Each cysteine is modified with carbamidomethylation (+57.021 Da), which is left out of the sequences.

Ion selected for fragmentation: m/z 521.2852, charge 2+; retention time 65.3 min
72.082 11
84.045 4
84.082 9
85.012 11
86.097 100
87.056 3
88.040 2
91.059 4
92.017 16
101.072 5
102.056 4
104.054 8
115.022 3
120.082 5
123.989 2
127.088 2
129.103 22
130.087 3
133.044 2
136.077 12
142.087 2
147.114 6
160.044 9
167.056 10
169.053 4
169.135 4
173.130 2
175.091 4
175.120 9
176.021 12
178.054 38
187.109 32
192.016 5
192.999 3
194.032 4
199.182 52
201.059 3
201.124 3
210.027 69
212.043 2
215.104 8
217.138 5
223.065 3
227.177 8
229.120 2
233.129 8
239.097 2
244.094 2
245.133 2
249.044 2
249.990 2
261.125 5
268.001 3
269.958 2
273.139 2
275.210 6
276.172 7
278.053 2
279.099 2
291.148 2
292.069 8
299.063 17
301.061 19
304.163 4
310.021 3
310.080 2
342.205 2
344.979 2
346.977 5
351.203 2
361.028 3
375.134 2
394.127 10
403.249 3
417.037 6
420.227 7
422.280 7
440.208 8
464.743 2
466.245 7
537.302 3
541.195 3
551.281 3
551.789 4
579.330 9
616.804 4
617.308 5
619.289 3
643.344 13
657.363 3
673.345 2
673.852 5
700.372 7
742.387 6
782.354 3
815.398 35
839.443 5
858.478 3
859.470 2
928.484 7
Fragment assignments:
- 147.114: y1
- 275.210: y2
- 422.280: y3
- 537.302: y4
- 700.372: y5
- 815.398: y6
- 928.484: y7
- 464.743: y7++
- 227.177: b2
- 342.205: b3
- 129.103: y1-H2O
- 130.087: y1-NH3
- 199.182: a2
- 394.127: DYD internal
- 541.195: DYDF internal
- 84.082: immonium K-NH3
- 86.097: immonium L/I
- 88.040: immonium D
- 120.082: immonium F
- 136.077: immonium Y
Possible peptides:
#1 LIDYDFKK - 99%
Modifications: none; Mass error: +1.5 ppm; Share of listed intensity explained: 37%; Backbone bonds with an ion: 7 of 7; Neutral mass: 1040.556 Da

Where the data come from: enzyme=trypsin. Acquired on Q Exactive.